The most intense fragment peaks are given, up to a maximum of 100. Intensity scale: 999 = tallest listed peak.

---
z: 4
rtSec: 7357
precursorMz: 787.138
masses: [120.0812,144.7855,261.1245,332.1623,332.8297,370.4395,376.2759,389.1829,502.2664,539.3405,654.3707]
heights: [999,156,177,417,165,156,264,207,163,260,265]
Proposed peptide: (+42.01)-AFAGILNEADITAALQAC(+57.02)QAADSFDYK(+229.16) (very likely, 90%)
PTMs: acetylation on the N-terminus, carbamidomethylation on C18 and a TMT 6/10/11-plex tag on K27; Explained intensity: 85%; Bond coverage: 7 of 26; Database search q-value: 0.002; From protein: Parvalbumin (pvalb3, Q7ZT36); Residues: 2-28; Residues whose order the peaks leave open: A1-F2, L6-F24
Peak identities: 120.0812 immonium F, 261.1245 b2, 332.1623 b3, 376.2759 y1, 389.1829 b4, 502.2664 b5, 539.3405 y2, 654.3707 y3

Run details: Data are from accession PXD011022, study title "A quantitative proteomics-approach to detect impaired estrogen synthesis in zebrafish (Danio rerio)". The sample was prepared from Danio rerio. The sample: material: testis; time: 21 days exposure. Protease: trypsin. Spectra from Q Exactive.